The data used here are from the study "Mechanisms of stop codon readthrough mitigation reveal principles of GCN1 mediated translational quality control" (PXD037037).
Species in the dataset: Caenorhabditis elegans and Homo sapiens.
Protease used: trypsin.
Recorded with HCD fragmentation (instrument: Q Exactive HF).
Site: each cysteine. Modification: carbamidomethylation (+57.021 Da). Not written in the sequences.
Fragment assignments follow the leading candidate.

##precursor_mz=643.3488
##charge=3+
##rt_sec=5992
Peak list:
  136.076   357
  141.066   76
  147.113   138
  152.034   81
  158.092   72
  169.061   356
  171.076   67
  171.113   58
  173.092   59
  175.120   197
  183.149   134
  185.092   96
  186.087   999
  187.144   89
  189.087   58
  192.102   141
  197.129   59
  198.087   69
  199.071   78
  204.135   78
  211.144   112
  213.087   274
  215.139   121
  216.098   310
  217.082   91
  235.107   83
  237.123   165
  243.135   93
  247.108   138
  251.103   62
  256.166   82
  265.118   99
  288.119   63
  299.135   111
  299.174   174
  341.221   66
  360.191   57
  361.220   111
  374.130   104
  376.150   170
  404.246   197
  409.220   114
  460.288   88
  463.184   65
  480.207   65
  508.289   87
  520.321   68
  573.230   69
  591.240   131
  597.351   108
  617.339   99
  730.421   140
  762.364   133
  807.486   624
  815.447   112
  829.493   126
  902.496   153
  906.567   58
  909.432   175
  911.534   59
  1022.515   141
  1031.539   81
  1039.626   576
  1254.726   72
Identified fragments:
136.076,immonium Y
147.113,y1
158.092,a2
169.061,b2-17
186.087,b2
299.174,b3
376.150,int PDY
463.184,int PDYS
520.321,y9^2
591.240,int PDYSQ
617.339,y5
730.421,y6
815.447,y14^2
829.493,y7
1039.626,y9
1254.726,y11
Best candidate: GQLPDYSQPIVLNAERK (firm)
PTMs: none | Chemical formula: C85H138N24O27 | Mass error: +4.3 ppm | Backbone bonds with an ion: 8 of 16 | Protein's organism: Caenorhabditis elegans | Neutral mass: 1927.025 Da